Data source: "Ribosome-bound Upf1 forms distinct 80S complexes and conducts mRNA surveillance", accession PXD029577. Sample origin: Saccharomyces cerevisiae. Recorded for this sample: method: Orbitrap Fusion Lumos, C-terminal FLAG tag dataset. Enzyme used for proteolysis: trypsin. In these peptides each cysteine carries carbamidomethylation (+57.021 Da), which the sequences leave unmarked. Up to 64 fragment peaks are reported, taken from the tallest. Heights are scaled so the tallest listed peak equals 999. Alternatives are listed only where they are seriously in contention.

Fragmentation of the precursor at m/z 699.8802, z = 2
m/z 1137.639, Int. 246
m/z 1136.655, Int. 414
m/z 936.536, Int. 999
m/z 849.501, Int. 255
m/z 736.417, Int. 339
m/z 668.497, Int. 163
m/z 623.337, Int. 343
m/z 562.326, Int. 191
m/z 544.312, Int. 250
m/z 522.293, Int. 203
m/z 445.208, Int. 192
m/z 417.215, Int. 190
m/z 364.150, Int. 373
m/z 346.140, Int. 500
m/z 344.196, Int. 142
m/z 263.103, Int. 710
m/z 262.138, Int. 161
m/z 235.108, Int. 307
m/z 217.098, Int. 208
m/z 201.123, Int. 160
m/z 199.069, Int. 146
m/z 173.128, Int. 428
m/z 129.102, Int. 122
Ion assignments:
mz,ion
129.10,y1-H2O
173.13,int TV-CO
201.12,int TV
235.11,a2
262.14,y2
263.10,b2
346.14,b3-H2O
364.15,b3
445.21,b4-H2O
522.29,y4
623.34,y5
736.42,y6
849.50,y7
936.54,y8
1136.66,y10
Potential peptides:
1) FDTVSILTFLDK | 0.99
Modified residues: none; Monoisotopic mass: 1397.7442 Da; Matched intensity: 78%; Bonds covered: 8 of 11; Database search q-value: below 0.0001; Protein: U3 small nucleolar RNA-associated protein 10 (UTP10, P42945); Position in protein: 327-338; Species: Saccharomyces cerevisiae; Order not fixed by the main ion series: F1-D2, F9-L10, D11-K12